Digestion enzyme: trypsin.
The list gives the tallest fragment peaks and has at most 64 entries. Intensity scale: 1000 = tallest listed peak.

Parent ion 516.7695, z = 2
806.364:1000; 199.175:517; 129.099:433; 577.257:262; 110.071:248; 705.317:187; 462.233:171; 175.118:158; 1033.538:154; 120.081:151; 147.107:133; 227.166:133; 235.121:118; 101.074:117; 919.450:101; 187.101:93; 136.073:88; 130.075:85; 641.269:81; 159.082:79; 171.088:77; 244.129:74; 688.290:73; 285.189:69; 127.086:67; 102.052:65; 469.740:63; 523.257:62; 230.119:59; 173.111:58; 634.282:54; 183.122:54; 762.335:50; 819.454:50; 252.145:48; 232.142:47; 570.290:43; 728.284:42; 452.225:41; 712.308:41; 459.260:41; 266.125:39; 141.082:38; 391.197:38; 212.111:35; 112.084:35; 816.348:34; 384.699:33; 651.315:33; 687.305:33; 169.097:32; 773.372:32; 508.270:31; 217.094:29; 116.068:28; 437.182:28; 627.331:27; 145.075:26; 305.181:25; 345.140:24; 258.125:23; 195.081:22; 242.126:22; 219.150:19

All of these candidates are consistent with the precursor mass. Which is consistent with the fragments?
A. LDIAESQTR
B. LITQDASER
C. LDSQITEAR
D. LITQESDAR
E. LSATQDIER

Chosen: B (LITQDASER). Match counts for b and y ions: 2 for A, 7 for B, 2 for C, 5 for D and 2 for E.

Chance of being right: 99%
Assigned peaks: y1 = 175.118, y3 = 391.197, y4 = 462.233, y5 = 577.257, y6 = 705.317, y7 = 806.364, y8 = 919.450, y6-H2O = 687.305, y6-NH3 = 688.290, internal TQD = 345.140